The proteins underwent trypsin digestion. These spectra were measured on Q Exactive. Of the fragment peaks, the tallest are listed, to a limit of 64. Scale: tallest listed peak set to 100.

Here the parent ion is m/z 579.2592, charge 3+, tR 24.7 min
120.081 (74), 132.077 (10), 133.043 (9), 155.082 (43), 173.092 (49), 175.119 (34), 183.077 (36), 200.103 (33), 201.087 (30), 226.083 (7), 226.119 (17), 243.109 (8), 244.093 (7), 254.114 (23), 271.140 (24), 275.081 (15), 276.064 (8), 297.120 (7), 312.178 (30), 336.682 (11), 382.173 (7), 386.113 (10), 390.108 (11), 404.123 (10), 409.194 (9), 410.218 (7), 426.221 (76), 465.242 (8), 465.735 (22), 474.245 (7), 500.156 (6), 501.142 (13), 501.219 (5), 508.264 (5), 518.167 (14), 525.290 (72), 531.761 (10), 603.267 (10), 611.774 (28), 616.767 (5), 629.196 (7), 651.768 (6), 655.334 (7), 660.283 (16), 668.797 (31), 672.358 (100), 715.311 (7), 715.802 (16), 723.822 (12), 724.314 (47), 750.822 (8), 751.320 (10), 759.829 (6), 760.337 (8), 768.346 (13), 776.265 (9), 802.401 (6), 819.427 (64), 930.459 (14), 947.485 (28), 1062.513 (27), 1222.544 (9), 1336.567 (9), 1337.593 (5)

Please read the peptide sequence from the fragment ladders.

Precursor neutral mass is 1734.756 Da (m/z 579.2592, charge state 3+).

y ions read from the C-terminal end; the starting point is water plus a proton (19.018):
y1 175.119: +156.101 = R
y2 312.178: +137.059 = H
y3 426.221: +114.043 = N
y4 525.290: +99.069 = V
y5 672.358: +147.068 = F
y6 819.427: +147.069 = F
y7 947.485: +128.058 = Q
y8 1062.513: +115.028 = D
y9 1222.544: +160.031 = C(+57.02)
Difference between MH+ and the last y ion: 513.22 = a stretch that the mass alone does not identify

Reading, N- to C-terminus: [513.22 Da]C[+57.0215]DQFFVNHR (unresolved stretches are given as masses).

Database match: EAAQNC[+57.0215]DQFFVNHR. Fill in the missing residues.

- EAAQN: calculated 513.218, observed 513.22
The whole peptide comes to 1734.753 Da, against 1734.756 measured.

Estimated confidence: 0.99
Assignments:
120.081 imm. F
133.043 imm. C(cam)
173.092 a2
175.119 y1
183.077 b2-H2O
200.103 internal AQ
201.087 b2
243.109 internal QN
244.093 internal DQ
254.114 b3-H2O
271.140 internal AAQ
275.081 internal NC[+57.0215]
276.064 internal C[+57.0215]D
312.178 y2
336.682 y5²⁺
382.173 b4-H2O
390.108 internal NC[+57.0215]D
404.123 internal C[+57.0215]DQ
409.194 y3-NH3
410.218 y6²⁺
426.221 y3
465.735 y7-NH3²⁺
474.245 y7²⁺
508.264 y4-NH3
518.167 internal QNC[+57.0215]D
525.290 y4
531.761 y8²⁺
603.267 y9-NH3²⁺
611.774 y9²⁺
655.334 y5-NH3
660.283 y10-NH3²⁺
668.797 y10²⁺
672.358 y5
723.822 y11-H2O²⁺
724.314 y11-NH3²⁺
759.829 y12-NH3²⁺
760.337 y12-NH3²⁺ 13C
768.346 y12²⁺
802.401 y6-NH3
819.427 y6
930.459 y7-NH3
947.485 y7
1062.513 y8
1222.544 y9